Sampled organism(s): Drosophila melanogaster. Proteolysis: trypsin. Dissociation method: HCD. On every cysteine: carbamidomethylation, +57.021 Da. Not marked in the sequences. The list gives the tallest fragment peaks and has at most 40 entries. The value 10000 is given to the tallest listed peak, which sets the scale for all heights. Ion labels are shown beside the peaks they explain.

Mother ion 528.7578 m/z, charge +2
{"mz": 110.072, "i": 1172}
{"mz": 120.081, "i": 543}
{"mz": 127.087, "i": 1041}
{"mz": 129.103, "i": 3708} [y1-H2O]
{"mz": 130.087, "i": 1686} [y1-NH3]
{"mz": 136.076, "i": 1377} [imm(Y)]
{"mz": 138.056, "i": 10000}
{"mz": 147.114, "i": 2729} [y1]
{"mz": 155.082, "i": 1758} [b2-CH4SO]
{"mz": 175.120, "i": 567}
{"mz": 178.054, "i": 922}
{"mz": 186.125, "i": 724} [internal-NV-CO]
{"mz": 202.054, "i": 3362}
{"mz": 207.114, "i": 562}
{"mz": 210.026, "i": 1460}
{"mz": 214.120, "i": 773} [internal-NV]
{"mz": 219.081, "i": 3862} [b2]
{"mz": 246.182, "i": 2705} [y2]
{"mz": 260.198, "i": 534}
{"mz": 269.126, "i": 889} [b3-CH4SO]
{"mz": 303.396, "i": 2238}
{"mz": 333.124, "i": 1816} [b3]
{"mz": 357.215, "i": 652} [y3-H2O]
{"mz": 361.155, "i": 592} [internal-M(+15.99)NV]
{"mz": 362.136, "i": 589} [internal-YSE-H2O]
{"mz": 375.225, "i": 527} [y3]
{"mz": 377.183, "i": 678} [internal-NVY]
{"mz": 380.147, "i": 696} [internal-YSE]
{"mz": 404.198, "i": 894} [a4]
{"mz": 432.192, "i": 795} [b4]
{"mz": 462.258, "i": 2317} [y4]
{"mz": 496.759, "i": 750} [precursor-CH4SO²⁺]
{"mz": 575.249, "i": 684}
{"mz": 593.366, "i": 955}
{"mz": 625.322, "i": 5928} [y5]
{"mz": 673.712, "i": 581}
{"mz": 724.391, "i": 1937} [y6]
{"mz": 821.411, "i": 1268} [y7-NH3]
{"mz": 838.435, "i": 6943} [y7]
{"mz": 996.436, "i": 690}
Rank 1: AM(+15.99)NVYSEVK (prob. 99%)
Theoretical neutral mass: 1055.4957 Da
Precursor error: +5.0 ppm
Intensity explained: 65%
Bond coverage: 7 of 8
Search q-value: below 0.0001
Taxon: Drosophila melanogaster